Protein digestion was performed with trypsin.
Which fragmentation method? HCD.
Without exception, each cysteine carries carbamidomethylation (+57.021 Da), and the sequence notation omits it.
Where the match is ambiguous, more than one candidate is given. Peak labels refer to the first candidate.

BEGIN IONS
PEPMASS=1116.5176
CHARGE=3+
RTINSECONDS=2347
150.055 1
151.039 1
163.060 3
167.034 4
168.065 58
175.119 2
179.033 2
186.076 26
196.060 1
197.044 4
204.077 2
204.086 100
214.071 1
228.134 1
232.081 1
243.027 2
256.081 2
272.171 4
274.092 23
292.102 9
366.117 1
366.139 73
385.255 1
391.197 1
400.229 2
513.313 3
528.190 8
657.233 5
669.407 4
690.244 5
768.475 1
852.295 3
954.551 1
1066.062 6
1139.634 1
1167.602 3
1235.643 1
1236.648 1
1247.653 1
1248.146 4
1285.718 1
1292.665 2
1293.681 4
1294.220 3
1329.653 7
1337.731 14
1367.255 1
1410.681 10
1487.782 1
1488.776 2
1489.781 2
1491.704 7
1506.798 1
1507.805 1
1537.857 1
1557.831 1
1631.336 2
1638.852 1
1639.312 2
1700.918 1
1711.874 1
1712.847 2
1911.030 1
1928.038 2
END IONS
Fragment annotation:
mz,ion
175.119,y1+
272.171,y2+
385.255,y3+
513.313,y4+
669.407,y6+
768.475,y7+
954.551,y8+
1139.634,y10+
1337.731,y12+
1537.857,y14+
1700.918,y15+
228.134,b2+
391.197,b3+
1638.852,b15-H2O+
168.065,ox HexNAc-2H2O
186.076,ox HexNAc-H2O
204.086,ox HexNAc
366.139,ox HexHexNAc
528.190,ox Hex2HexNAc
1066.062,Y1++
1167.602,Y2++
1329.653,Y4++
1410.681,Y5++
1928.038,Y0+
Top candidate: LNYSLPTGQWVGVQLPR carrying about 1419 Da of N-glycan of unsettled composition
Confidence: 90%